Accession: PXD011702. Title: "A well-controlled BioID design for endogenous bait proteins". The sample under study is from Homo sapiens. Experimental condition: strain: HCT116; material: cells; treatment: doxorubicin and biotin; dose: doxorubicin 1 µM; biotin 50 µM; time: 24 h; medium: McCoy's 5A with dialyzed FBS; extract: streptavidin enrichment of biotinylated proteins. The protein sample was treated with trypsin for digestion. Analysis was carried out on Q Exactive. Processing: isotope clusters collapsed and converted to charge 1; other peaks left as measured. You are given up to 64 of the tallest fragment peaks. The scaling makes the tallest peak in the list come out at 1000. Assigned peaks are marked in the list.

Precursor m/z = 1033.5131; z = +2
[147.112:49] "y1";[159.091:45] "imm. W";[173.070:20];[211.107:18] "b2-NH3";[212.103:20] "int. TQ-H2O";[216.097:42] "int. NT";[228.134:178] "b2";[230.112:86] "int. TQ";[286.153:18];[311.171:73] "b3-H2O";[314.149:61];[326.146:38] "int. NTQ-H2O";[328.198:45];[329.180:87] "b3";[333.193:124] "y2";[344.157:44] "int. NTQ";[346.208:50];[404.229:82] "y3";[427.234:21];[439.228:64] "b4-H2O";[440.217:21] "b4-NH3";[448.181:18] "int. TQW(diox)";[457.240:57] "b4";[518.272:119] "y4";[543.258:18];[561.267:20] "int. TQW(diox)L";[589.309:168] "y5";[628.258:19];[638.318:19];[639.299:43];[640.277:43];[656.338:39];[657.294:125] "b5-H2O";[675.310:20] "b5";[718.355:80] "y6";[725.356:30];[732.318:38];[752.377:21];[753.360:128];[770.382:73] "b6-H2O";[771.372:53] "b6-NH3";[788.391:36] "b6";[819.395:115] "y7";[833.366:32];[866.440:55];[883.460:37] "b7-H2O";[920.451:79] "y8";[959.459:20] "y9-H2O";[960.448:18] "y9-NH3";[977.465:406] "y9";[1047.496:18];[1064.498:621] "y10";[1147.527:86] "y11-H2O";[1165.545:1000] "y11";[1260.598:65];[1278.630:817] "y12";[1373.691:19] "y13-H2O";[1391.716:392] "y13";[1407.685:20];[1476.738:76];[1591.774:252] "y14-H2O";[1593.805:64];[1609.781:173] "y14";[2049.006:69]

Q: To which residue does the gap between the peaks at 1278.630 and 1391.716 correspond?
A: For a gap of 113.086, the match is leucine or isoleucine (L/I), with residue mass 113.084.

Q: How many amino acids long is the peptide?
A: Peptide length = 18 residues.

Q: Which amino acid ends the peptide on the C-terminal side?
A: Lysine, K.

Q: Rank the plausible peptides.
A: INTQW(diox)LLTSGTTEANAWK (0.90)

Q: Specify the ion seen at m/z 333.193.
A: m/z 333.193 is due to y2, that is, the last 2 residues (WK), charge 1+.

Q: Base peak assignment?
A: m/z 1165.545 represents y11, namely the last 11 residues (TSGTTEANAWK), charge 1+.

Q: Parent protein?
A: Streptavidin (P22629, Streptomyces avidinii), residues 128 to 145.

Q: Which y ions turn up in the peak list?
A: y1, y2, y3, y4, y5, y6, y7, y8, y9, y10, y11, y12, y13 and y14.